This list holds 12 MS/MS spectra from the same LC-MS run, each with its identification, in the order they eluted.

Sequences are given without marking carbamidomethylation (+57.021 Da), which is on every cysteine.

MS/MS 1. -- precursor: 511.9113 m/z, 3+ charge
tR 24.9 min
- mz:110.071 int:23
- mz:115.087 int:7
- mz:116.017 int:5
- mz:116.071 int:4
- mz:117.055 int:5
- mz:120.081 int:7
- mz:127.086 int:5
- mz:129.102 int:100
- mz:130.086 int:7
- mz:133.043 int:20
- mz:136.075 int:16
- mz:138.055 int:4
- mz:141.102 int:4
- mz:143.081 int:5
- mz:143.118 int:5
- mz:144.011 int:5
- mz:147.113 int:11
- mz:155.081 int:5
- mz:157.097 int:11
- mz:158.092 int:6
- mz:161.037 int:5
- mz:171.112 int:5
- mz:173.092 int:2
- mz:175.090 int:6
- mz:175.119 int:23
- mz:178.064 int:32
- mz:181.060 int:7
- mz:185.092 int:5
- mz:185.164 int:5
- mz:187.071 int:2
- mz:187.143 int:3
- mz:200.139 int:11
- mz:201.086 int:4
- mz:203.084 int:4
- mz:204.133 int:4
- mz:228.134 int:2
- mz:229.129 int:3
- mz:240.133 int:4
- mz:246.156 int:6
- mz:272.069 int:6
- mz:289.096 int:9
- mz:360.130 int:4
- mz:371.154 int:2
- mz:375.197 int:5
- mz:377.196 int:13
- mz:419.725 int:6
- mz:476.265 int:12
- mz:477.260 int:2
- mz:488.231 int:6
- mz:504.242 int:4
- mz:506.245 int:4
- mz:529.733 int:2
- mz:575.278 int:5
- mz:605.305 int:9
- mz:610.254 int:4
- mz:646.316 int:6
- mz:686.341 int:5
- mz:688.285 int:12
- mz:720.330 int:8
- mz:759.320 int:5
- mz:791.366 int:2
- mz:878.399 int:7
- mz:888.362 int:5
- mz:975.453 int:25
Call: CQAAKPSADEVMAR (confidence 0.99)
Elemental formula: C61H104N20O22S2
Calculated monoisotopic mass: 1532.7075 Da
Mass error: +2.9 ppm
Peak assignments: {"y9": 975.453, "y1": 175.119, "a1": 133.043, "y3": 377.196, "y4": 476.265, "y5": 605.305, "b2": 289.096, "y6": 720.330, "y8": 878.399, "y9²⁺": 488.231, "y2": 246.156, "b2-NH3": 272.069, "y1-NH3": 158.092, "b3": 360.130, "y2-NH3": 229.129, "b10²⁺": 529.733, "PSAD internal": 371.154, "y7": 791.366}

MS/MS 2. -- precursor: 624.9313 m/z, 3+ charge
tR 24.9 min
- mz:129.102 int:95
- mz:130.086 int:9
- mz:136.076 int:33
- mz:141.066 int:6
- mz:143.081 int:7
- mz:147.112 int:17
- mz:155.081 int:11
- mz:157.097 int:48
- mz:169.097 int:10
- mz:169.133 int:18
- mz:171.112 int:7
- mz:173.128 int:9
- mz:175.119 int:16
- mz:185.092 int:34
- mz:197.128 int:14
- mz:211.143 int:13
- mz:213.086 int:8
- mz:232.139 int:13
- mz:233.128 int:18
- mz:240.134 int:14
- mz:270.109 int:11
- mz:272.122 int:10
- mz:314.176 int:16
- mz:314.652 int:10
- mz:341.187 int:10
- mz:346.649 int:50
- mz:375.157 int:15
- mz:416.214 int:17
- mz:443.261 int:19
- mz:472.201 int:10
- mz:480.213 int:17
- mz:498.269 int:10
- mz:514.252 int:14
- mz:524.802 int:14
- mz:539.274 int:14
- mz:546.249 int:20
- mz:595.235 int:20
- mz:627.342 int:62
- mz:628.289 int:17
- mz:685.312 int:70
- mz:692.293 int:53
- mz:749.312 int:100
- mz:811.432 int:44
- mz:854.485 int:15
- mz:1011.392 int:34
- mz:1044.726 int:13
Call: FKDSEDSDSIGPDGM[+15.9949]EK (confidence 0.90)
Elemental formula: C76H117N19O34S
Calculated monoisotopic mass: 1871.7731 Da
Mass error: -0.6 ppm
Peak assignments: {"y7": 749.312, "y1-H2O": 129.102, "y7-CH4SO": 685.312, "y6": 692.293, "y6²⁺": 346.649, "b9": 1011.392, "y5": 595.235, "y6-CH4SO": 628.289, "y1": 147.112, "y4": 480.213, "y4-CH4SO": 416.214, "y7²⁺": 375.157, "GPD internal": 270.109, "y6-CH4SO²⁺": 314.652, "y1-NH3": 130.086}

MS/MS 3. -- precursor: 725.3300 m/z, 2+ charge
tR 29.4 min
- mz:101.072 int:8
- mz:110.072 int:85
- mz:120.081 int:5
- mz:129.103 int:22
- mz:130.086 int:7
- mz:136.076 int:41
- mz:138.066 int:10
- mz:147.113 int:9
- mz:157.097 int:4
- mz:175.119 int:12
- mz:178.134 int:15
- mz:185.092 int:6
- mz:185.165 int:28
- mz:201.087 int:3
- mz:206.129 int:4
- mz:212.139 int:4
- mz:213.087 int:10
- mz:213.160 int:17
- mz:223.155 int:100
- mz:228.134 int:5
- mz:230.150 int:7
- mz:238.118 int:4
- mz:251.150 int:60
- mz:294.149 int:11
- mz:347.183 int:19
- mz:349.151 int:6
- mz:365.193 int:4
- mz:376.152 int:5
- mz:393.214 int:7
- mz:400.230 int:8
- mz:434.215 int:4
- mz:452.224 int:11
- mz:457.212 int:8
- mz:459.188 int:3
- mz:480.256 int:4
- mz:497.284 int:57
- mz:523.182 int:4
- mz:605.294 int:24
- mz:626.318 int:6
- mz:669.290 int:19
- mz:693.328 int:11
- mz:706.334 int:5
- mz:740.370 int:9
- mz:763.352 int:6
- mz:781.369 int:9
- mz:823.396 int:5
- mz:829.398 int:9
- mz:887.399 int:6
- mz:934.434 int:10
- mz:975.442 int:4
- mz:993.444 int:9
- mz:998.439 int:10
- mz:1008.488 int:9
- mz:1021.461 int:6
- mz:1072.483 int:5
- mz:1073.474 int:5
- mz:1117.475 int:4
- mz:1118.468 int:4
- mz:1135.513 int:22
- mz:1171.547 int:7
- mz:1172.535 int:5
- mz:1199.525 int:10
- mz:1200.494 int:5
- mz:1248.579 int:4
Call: HINSPMTPDYM[+15.9949]K (confidence 0.99)
Elemental formula: C62H96N16O20S2
Calculated monoisotopic mass: 1448.6428 Da
Mass error: +1.8 ppm
Peak assignments: {"a2": 223.155, "imm(H)": 110.072, "b2": 251.150, "imm(Y)": 136.076, "y5-CH4SO": 605.294, "y1-H2O": 129.103, "y10-CH4SO": 1135.513, "b3-H2O": 347.183, "y5": 669.290, "y2": 294.149, "precursor-CH4SO²⁺": 693.328, "b4": 452.224, "y8-CH4SO": 934.434, "y8": 998.439, "PD internal": 213.087, "y1": 147.113, "b9": 993.444, "b7": 781.369, "y3": 457.212, "y2-CH4SO": 230.150, "y3-CH4SO": 393.214, "y1-NH3": 130.086, "y9-CH4SO": 1021.461, "SP internal": 185.092, "b7-H2O": 763.352, "PDY internal": 376.152, "IN internal": 228.134, "b4-H2O": 434.215, "PDYM[+15.9949] internal": 523.182, "b3": 365.193, "b9-H2O": 975.442, "SP-CO internal": 157.097}

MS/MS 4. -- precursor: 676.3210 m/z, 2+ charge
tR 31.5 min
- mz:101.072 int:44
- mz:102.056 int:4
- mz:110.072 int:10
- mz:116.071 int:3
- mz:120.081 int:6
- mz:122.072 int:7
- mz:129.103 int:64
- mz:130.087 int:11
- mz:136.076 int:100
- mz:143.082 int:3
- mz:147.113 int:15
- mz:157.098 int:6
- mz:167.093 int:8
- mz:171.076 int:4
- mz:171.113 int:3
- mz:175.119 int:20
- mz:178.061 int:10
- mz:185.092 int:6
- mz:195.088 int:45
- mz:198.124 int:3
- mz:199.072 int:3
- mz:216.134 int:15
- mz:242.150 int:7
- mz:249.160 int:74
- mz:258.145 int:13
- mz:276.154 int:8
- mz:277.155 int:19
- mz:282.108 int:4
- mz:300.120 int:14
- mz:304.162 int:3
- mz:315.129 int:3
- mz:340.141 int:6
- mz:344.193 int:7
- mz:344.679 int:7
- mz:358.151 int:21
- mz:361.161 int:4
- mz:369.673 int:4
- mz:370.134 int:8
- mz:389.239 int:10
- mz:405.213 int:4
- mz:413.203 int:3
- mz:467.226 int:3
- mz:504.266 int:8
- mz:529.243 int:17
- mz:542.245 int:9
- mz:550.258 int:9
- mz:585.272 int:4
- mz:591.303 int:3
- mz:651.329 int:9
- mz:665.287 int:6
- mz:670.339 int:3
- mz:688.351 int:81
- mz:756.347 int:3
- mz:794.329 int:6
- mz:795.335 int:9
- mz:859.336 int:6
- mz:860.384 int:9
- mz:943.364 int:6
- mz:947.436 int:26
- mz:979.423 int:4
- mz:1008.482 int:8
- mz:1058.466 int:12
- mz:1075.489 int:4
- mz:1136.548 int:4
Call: YLQSGDPSDLEK (confidence 0.99)
Elemental formula: C58H90N14O23
Calculated monoisotopic mass: 1350.6303 Da
Mass error: -2.1 ppm
Peak assignments: {"imm(Y)": 136.076, "y6": 688.351, "a2": 249.160, "y1-H2O": 129.103, "imm(Q)": 101.072, "y9": 947.436, "b2": 277.155, "y10-H2O²⁺": 529.243, "y1": 147.113, "DPS internal": 300.120, "y2-H2O": 258.145, "y1-NH3": 130.087, "y3": 389.239, "PSDLE internal": 542.245, "y4": 504.266, "y2": 276.154, "y6²⁺": 344.679, "LQ internal": 242.150, "PS-CO internal": 157.098, "PS internal": 185.092, "imm(E)": 102.056, "y10": 1075.489, "b3": 405.213, "DPS-H2O internal": 282.108, "y6-H2O": 670.339, "y5": 591.303, "PSDL internal": 413.203}

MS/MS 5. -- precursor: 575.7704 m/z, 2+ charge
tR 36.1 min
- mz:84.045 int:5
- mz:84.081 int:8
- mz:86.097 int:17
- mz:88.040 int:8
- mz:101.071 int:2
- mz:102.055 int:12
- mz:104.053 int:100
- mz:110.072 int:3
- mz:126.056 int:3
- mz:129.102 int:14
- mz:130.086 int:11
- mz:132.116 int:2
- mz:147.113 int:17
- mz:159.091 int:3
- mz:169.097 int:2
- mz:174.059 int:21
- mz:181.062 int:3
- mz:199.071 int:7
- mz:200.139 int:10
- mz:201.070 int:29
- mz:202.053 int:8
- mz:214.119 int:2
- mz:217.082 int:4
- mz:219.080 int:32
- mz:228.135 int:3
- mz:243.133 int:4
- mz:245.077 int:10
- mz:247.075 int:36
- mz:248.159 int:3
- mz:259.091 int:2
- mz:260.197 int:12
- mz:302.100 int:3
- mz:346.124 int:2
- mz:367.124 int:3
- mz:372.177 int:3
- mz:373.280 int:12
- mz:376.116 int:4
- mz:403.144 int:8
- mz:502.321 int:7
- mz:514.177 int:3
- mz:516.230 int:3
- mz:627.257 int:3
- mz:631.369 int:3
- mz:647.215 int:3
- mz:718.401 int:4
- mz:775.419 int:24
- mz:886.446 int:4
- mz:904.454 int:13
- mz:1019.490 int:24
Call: MDEGSEELLK (confidence 0.99)
Elemental formula: C47H79N11O20S
Calculated monoisotopic mass: 1149.5224 Da
Mass error: +3.4 ppm
Peak assignments: {"imm(M)": 104.053, "b2": 247.075, "a2": 219.080, "y7": 775.419, "y9": 1019.490, "imm(L/I)": 86.097, "y1": 147.113, "y1-H2O": 129.102, "y8": 904.454, "y3": 373.280, "imm(E)": 102.055, "y2": 260.197, "y1-NH3": 130.086, "DE internal": 245.077, "imm(D)": 88.040, "imm(K-NH3)": 84.081, "EGSE internal": 403.144, "SE-H2O internal": 199.071, "y4": 502.321, "imm(E-H2O)": 84.045, "SE internal": 217.082, "y6": 718.401, "b3": 376.116, "y8-H2O": 886.446, "EL internal": 243.133, "y5": 631.369, "EEL internal": 372.177, "DEG internal": 302.100, "EE internal": 259.091, "SEE internal": 346.124}

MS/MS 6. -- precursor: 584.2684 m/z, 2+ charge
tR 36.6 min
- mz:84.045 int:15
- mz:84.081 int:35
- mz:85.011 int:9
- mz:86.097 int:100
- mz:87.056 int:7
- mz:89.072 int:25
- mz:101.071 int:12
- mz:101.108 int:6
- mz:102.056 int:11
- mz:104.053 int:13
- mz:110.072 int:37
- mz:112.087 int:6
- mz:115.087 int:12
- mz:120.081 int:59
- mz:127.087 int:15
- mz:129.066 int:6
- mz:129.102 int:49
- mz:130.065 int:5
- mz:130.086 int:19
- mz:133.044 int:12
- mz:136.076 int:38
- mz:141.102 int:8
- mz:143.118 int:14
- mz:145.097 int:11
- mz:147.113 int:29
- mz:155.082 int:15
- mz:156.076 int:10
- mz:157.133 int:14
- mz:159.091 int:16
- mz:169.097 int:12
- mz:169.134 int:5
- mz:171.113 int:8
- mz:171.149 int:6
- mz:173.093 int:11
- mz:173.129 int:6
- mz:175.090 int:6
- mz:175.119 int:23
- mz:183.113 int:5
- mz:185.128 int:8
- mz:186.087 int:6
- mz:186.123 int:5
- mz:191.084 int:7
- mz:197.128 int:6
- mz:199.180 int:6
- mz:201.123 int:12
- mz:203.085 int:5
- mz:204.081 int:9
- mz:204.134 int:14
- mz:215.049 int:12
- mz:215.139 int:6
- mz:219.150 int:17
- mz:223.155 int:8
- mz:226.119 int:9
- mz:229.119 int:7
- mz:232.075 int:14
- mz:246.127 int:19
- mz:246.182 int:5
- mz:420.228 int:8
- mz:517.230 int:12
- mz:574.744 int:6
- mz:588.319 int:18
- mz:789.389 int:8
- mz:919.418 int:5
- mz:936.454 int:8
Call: ACFSNPACLK (confidence 0.99)
Elemental formula: C49H78N14O15S2
Calculated monoisotopic mass: 1166.5213 Da
Mass error: +0.9 ppm
Peak assignments: {"imm(L/I)": 86.097, "imm(F)": 120.081, "y1-H2O": 129.102, "imm(K-NH3)": 84.081, "y1": 147.113, "y1-NH3": 130.086, "y5": 588.319, "b2": 232.075, "imm(C(cam))": 133.044, "a2": 204.081, "y3": 420.228, "y8": 936.454, "y7": 789.389, "imm(N)": 87.056, "imm(K)": 101.108}

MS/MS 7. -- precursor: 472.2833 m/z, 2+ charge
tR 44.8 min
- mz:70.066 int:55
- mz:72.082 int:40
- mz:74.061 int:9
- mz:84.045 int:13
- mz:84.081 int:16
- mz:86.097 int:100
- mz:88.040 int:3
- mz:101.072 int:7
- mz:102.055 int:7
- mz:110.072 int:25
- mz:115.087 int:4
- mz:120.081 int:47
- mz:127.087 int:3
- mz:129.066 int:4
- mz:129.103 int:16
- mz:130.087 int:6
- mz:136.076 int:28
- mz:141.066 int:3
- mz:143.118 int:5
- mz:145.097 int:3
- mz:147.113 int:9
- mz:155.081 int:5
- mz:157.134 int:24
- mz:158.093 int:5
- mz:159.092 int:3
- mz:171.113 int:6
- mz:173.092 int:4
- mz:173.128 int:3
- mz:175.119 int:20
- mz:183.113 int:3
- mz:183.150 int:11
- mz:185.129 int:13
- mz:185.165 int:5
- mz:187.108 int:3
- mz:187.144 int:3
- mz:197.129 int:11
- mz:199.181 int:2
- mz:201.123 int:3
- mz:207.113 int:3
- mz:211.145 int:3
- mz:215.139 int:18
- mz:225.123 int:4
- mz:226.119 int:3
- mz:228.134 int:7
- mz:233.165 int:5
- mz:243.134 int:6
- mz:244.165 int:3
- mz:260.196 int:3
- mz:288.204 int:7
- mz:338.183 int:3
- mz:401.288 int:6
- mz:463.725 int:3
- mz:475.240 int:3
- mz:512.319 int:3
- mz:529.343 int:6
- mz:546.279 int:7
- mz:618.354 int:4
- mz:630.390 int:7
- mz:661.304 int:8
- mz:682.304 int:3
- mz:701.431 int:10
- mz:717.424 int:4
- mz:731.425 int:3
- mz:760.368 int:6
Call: ELATQILR (confidence 0.99)
Elemental formula: C41H74N12O13
Calculated monoisotopic mass: 942.5498 Da
Mass error: +2.3 ppm
Peak assignments: {"imm(L/I)": 86.097, "y1": 175.119, "a2": 215.139, "imm(E-H2O)": 84.045, "y6": 701.431, "imm(T)": 74.061, "y2": 288.204, "a1": 102.055, "y5": 630.390, "imm(Q)": 101.072, "y3": 401.288, "y4": 529.343, "b2": 243.134, "y1-NH3": 158.093, "b2-H2O": 225.123, "y4-NH3": 512.319}

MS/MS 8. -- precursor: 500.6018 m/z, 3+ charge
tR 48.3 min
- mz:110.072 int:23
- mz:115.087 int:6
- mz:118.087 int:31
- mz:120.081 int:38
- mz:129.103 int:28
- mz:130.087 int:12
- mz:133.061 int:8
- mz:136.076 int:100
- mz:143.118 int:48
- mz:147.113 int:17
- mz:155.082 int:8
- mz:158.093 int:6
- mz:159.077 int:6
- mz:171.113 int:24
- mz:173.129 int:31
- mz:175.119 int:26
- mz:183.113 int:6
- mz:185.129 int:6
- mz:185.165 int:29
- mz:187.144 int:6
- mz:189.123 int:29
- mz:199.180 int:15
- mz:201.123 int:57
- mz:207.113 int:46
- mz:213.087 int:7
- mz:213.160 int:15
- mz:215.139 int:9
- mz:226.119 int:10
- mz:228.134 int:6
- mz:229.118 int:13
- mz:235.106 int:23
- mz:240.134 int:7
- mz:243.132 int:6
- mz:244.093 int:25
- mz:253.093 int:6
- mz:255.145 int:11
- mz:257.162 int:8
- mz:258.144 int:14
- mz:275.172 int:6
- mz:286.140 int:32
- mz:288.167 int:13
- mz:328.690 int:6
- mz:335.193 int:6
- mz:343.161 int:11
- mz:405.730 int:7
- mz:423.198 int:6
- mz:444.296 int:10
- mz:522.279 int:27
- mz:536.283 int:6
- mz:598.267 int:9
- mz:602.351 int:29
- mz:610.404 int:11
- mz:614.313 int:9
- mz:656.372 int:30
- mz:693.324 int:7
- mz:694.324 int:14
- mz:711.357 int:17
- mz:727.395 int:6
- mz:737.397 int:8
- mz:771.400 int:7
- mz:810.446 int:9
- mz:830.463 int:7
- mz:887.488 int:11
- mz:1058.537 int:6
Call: AYDQVIHDVAIQK (confidence 0.90)
Elemental formula: C67H106N18O21
Calculated monoisotopic mass: 1498.7780 Da
Mass error: +3.7 ppm
Peak assignments: {"imm(Y)": 136.076, "a2": 207.113, "y6-NH3": 656.372, "y1-H2O": 129.103, "imm(H)": 110.072, "b2": 235.106, "y1": 147.113, "y2-NH3": 258.144, "y1-NH3": 130.087, "DQV internal": 343.161, "y7": 810.446, "y2-H2O": 257.162, "y7²⁺": 405.730, "y2": 275.172, "y6-NH3²⁺": 328.690, "HDVA internal": 423.198}
Another precursor seems to contribute: LGDLPGLTSK, 2+, precursor 500.79. Ions: b2 171.113, b3 286.140, y3 335.193, y6 602.351, y8 830.463, y9 887.488

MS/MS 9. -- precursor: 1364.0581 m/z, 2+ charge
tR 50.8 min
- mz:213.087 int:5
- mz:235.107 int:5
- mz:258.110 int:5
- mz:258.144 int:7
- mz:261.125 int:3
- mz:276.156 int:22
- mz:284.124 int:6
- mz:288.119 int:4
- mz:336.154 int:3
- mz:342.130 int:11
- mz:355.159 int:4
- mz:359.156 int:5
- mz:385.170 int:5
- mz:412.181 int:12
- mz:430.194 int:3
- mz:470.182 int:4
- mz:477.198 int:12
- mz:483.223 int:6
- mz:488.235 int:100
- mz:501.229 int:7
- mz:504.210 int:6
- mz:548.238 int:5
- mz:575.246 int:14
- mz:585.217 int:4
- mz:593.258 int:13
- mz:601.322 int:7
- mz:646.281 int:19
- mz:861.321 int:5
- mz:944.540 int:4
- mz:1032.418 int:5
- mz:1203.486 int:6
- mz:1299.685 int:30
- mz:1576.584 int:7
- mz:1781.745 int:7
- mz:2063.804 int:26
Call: AYTGEAAPADGEDFEDNDEEIPDEK (confidence 0.90)
Elemental formula: C114H163N27O51
Calculated monoisotopic mass: 2726.0991 Da
Mass error: +0.9 ppm
Peak assignments: {"y4": 488.235, "y18": 2063.804, "y2": 276.156, "b7-H2O": 646.281, "b6-H2O": 575.246, "b6": 593.258, "PDE internal": 342.130, "y5": 601.322, "y2-H2O": 258.144, "PAD internal": 284.124, "b5-H2O": 504.210, "y10": 1203.486, "TGEA internal": 359.156, "PD internal": 213.087, "GEA internal": 258.110, "y18²⁺": 1032.418, "b2": 235.107, "PADGED internal": 585.217, "APAD internal": 355.159, "TGE internal": 288.119, "b3": 336.154}

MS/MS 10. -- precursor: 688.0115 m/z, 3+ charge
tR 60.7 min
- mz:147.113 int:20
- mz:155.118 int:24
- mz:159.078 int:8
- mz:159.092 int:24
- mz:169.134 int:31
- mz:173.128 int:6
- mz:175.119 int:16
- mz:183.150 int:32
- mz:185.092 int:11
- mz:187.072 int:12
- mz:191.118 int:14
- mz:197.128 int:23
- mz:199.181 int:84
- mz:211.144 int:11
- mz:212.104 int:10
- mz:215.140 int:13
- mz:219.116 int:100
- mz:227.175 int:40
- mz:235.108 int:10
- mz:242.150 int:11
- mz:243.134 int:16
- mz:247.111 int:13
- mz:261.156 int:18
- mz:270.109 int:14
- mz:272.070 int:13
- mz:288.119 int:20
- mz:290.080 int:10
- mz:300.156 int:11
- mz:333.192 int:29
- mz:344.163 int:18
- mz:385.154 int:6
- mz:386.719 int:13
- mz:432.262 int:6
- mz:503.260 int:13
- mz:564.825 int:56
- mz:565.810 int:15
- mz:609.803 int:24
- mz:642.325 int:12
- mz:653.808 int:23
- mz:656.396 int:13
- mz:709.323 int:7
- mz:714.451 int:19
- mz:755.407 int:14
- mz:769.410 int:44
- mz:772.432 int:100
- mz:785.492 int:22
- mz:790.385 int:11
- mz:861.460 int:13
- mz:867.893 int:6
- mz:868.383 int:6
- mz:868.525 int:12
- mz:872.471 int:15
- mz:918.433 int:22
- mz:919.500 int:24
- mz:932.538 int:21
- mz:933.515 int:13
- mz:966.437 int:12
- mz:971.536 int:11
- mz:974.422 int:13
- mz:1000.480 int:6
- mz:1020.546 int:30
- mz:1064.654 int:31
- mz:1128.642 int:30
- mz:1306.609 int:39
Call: LLTGELEPDKCSTGEVWK (confidence 0.90)
Elemental formula: C90H144N22O31S
Calculated monoisotopic mass: 2061.0089 Da
Mass error: +1.8 ppm
Peak assignments: {"a2": 199.181, "b2": 227.175, "y11": 1306.609, "y2": 333.192, "imm(W)": 159.092, "y11²⁺": 653.808, "y16²⁺": 918.433, "y1": 147.113, "TGE internal": 288.119, "TGE-H2O internal": 270.109, "y8": 966.437, "GEL internal": 300.156, "y12-H2O²⁺": 709.323, "y3": 432.262}

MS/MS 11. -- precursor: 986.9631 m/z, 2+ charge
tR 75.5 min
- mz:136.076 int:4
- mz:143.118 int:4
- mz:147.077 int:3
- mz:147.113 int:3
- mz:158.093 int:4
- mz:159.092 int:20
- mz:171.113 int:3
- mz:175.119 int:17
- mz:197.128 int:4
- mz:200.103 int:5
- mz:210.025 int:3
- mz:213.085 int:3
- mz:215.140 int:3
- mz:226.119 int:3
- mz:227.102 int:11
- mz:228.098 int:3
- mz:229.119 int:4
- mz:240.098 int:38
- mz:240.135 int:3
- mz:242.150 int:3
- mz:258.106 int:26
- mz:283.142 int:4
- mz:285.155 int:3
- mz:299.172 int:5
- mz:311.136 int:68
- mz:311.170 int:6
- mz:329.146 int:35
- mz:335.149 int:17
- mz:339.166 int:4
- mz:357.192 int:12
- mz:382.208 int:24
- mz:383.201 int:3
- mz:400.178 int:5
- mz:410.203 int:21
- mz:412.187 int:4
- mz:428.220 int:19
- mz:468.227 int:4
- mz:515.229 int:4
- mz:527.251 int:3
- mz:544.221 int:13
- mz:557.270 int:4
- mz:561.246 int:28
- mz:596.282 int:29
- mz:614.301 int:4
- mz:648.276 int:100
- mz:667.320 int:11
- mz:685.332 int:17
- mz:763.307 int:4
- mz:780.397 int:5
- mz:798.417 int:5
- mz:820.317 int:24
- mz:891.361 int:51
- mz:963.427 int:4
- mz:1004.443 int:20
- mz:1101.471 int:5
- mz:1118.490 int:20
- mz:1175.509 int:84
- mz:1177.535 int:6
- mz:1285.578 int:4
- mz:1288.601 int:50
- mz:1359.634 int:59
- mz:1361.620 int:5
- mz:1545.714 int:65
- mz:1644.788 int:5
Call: EQAVWALGNIAGDSPECR (confidence 0.99)
Elemental formula: C83H129N25O29S
Calculated monoisotopic mass: 1971.9109 Da
Mass error: +0.4 ppm
Peak assignments: {"y5": 648.276, "y11": 1175.509, "b3-H2O": 311.136, "y14": 1545.714, "y13": 1359.634, "y8": 891.361, "y12": 1288.601, "b2-H2O": 240.098, "b3": 329.146, "b5-H2O": 596.282, "y4": 561.246, "b2": 258.106, "y7": 820.317, "b4-H2O": 410.203, "y10": 1118.490, "imm(W)": 159.092, "y9": 1004.443, "b4": 428.220, "b6": 685.332, "y1": 175.119, "y2": 335.149, "y4-NH3": 544.221, "AVW internal": 357.192, "PE internal": 227.102, "b6-H2O": 667.320, "y15": 1644.788, "QAV internal": 299.172, "b7-H2O": 780.397, "y10-NH3": 1101.471, "QA internal": 200.103, "b7": 798.417, "b5": 614.301, "y6": 763.307, "y1-NH3": 158.093, "AV-CO internal": 143.118, "AV internal": 171.113, "LGN internal": 285.155, "ALG internal": 242.150}

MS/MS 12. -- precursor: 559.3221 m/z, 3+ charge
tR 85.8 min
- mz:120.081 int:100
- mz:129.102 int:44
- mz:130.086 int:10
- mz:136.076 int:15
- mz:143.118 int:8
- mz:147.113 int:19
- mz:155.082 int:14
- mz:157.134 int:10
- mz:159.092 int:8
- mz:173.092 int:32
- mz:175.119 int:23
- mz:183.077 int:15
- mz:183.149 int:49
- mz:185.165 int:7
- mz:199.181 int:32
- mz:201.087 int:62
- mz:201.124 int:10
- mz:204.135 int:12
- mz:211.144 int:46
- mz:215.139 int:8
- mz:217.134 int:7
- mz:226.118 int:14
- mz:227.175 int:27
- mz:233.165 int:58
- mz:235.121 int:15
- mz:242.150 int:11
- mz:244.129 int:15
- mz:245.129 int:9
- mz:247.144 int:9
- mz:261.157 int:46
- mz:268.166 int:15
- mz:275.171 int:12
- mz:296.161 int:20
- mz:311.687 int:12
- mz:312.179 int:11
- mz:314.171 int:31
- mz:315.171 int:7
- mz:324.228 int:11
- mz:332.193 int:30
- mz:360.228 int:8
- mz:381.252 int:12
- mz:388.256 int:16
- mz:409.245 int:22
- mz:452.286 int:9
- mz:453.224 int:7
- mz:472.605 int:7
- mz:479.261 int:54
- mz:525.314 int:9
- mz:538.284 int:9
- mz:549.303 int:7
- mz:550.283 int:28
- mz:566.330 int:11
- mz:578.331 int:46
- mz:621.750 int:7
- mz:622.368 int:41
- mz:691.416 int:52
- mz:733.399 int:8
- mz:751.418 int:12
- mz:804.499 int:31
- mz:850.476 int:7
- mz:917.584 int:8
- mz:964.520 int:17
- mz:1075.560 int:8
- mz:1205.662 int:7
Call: LFPLIQNVEPHLAGK (confidence 0.99)
Elemental formula: C79H126N20O20
Calculated monoisotopic mass: 1674.9457 Da
Mass error: -0.7 ppm
Peak assignments: {"imm(F)": 120.081, "a2": 233.165, "b2": 261.157, "y1-H2O": 129.102, "y6": 622.368, "y1": 147.113, "y9": 964.520, "y4": 388.256, "y3": 275.171, "y7": 751.418, "y6²⁺": 311.687, "y2": 204.135, "LAG internal": 242.150, "PLI internal": 324.228, "PLIQN internal": 566.330, "y1-NH3": 130.086, "y5": 525.314, "y10-NH3²⁺": 538.284, "PLIQ internal": 452.286, "y7-H2O": 733.399, "y10-NH3": 1075.560, "y8": 850.476, "y11": 1205.662, "y13³⁺": 472.605}

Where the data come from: Organism of origin: Phaeocystis antarctica. Cleaved with trypsin. Spectra from Q Exactive.